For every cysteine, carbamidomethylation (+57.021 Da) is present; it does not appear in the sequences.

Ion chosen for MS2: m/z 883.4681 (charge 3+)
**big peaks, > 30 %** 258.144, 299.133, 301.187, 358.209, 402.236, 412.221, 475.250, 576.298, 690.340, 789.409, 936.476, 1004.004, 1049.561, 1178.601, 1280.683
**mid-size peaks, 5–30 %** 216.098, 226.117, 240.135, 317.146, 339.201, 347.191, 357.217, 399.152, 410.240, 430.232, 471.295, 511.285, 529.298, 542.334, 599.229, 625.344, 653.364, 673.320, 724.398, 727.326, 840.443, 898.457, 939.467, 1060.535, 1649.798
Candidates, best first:
#1 TASGIVIPDN(deam)AAEKPDQGEVLAIGPGK (85%)
Modified residues: deamidation on N10
Theoretical neutral mass: 2647.3705 Da
Error: +4.5 ppm
Explained intensity: 49%
Bonds covered: 9 of 26
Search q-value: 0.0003
Organism: Cupriavidus metallidurans
Stretches of unproven order: T1-G4, P8-K14, P15-L21, P25-K27
Peak assignments: 216.098: internal ASG, 240.135: internal SGI-H2O, 258.144: internal SGI, 299.133: b4-H2O, 301.187: y3, 317.146: b4, 339.201: internal AIGP, 358.209: y4, 399.152: internal PDN(deam)A, 402.236: a5, 412.221: b5-H2O, 430.232: b5, 471.295: y5, 511.285: b6-H2O, 529.298: b6, 542.334: y6, 599.229: internal PDN(deam)AAE, 1004.004: y20++, 1280.683: y13

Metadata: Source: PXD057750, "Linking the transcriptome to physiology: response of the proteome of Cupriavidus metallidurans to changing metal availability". Organism: Cupriavidus metallidurans CH34. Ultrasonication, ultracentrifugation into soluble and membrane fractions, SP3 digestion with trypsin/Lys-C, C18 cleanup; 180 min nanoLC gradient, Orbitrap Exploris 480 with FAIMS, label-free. Conditions of this sample: medium: Tris-buffered mineral salt medium with sodium gluconate. enzyme=trypsin. Spectra were acquired by HCD fragmentation; the instrument was Orbitrap Exploris 480.